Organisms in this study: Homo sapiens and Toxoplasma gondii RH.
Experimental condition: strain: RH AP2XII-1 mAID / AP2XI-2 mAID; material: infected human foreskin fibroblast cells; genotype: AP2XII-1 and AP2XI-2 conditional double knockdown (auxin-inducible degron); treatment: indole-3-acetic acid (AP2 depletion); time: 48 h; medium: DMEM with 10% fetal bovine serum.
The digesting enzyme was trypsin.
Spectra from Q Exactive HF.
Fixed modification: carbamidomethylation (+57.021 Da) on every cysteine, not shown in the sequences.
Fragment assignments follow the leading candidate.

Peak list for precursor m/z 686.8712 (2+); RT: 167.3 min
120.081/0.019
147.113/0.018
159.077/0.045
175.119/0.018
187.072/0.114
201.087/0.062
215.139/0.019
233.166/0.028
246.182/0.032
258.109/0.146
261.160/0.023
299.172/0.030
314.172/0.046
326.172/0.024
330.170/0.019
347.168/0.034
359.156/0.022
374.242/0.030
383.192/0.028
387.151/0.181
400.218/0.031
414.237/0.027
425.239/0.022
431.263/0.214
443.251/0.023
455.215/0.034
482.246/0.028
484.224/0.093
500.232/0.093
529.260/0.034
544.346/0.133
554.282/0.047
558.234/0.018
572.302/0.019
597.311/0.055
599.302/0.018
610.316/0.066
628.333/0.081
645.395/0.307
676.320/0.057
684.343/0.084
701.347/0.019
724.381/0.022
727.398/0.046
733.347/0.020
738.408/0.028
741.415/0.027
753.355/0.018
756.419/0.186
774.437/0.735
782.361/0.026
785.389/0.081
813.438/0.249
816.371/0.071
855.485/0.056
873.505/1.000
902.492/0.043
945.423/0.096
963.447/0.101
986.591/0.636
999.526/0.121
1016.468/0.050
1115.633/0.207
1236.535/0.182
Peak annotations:
ion	m/z
y1 +K	147.113
y2 +V	246.182
y3 +Q	374.242
y4 +G	431.263
y5 +L	544.346
y6 +T	645.395
y7 +E	774.437
y8 +V	873.505
y9 +L	986.591
y10 +E	1115.633
b2 +DA	187.072
b3 +A	258.109
b4 +E	387.151
b5 +L	500.232
b6 +V	599.302
y4-17	414.237
y7-18	756.419
a2	159.077
a4	359.156
int. AE	201.087
int. TL	215.139
int. LGQ	299.172
int. AEL	314.172
int. TLGQ	400.218
int. LVET	443.251
Candidates:
1) DAAELVETLGQVK 99%
PTMs: none
Error: +2.4 ppm
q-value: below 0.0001
Precursor neutral mass: 1371.728 Da
Order taken from the database: D1-A2